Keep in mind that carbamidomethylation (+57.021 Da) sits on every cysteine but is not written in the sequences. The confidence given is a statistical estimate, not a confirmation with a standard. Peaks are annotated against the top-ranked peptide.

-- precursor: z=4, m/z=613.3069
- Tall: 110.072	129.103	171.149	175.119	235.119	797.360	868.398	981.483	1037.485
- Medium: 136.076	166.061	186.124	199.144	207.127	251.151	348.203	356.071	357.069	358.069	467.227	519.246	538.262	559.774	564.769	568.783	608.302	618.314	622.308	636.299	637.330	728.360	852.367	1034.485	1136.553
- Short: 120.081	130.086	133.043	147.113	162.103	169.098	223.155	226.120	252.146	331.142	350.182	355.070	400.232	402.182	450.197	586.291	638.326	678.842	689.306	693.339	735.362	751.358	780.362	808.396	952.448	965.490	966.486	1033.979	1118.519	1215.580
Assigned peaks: 175.119 = y1 +R, 467.227 = y3 +YE, 538.262 = y4 +A, 637.330 = y5 +V, 797.360 = y6 +C, 868.398 = y7 +A, 981.483 = y8 +L, 559.774 = y9 2+ +H, 608.302 = y10 2+ +P, 952.448 = y15 2+, 1033.979 = y16 2+ +Y, 751.358 = y18 3+ +GK, 199.144 = b2 +VV, 618.314 = b10 2+, 638.326 = b16 3+, 450.197 = y3-NH3, 171.149 = a2, 186.124 = GK internal, 223.155 = HL-CO internal, 235.119 = PH internal, 251.151 = HL internal, 331.142 = ACV internal, 348.203 = PHL internal, 400.232 = KRD internal, 402.182 = ACVA internal, 110.072 = Imm-H, 133.043 = Imm-C(cam), 136.076 = Imm-Y, 1034.485 = y16 2+ M+1
Shortlist:
1. VVGKYCEKRDPHLACVAYER (confidence 99%)
Mods: only the fixed ones; Formula: C106H168N32O31S2; Monoisotopic mass: 2449.1995 Da; Mass error: -0.4 ppm; Bond coverage: 12 of 19; From protein: Clathrin heavy chain 1 (CLTC, Q00610)

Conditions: The sample was sourced from Homo sapiens. Sample details: material: peripheral blood mononuclear cells; treatment: inflammatory stimulation; extract: cytoplasmic protein fraction; method: Q Exactive, shotgun LC-MS/MS. Digested with trypsin. The method of fragmentation was HCD.